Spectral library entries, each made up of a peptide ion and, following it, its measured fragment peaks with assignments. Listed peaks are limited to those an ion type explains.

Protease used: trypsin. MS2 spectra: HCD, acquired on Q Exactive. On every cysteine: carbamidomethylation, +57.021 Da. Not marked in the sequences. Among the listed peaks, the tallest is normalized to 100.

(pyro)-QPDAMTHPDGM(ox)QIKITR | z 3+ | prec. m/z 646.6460
175.118 30 y1+
181.097 15 a2+
209.092 51 b2+
324.120 93 b3+
367.161 16 a4+
389.250 37 y3+
395.155 78 b4+
517.344 71 y4+
555.815 39 y10-CH4SO++
577.279 15 y15+++
587.814 100 y10++
625.309 53 prec-CH4SO+++
627.250 20 b6+
630.428 23 y5+
640.642 15 prec-H2O+++
640.967 17 prec-NH3+++
656.349 35 y11++
706.868 41 y12++
764.293 20 b7+
Probability correct: 99%